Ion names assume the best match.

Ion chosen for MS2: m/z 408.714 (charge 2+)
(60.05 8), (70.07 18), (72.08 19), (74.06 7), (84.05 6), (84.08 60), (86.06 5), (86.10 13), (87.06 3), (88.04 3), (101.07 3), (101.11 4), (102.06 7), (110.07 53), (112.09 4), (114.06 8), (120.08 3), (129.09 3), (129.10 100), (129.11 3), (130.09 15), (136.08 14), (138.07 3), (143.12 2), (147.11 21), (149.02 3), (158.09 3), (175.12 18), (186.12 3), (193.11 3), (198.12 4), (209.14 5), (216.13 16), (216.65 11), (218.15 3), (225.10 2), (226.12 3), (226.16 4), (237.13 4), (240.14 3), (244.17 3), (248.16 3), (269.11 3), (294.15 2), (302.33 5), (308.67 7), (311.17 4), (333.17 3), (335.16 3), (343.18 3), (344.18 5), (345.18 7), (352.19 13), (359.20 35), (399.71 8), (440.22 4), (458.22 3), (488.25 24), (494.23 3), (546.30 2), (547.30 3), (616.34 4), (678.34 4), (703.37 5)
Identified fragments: [(84.08, "immonium K-17"), (359.20, "y3"), (488.25, "y4"), (70.07, "immonium P"), (175.12, "y1"), (352.19, "y6^2+"), (399.71, "precursor-18^2+"), (60.05, "immonium S"), (114.06, "b1"), (102.06, "immonium E"), (345.18, "internal-SKE"), (308.67, "y5^2+"), (84.05, "immonium E-18"), (86.06, "a1"), (703.37, "y6"), (101.11, "immonium K"), (311.17, "b3-18"), (440.22, "b4-18"), (112.09, "immonium R-17"), (616.34, "y5"), (158.09, "y1-17"), (458.22, "b4"), (343.18, "y6-18^2+"), (129.11, "immonium R")]
Rank 1: (ac)-ASKEPSR
Assignment confidence: 99%
Mods: acetylation on the N-terminus | Molecular formula: C33H57N11O13 | Intensity explained: 41% | Backbone bonds with an ion: 5 of 6 | Observed mass: 815.413 Da | Residues the ladder does not order: P5-S6

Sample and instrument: The material is from Giardia duodenalis assemblage B. The sample: strain: WBC6; material: trophozoites; genotype: wild type (untransfected); medium: modified TYI-S-33. Peptides were generated by digestion with trypsin. The mass spectrometer used was Q Exactive HF, with HCD as the fragmentation method.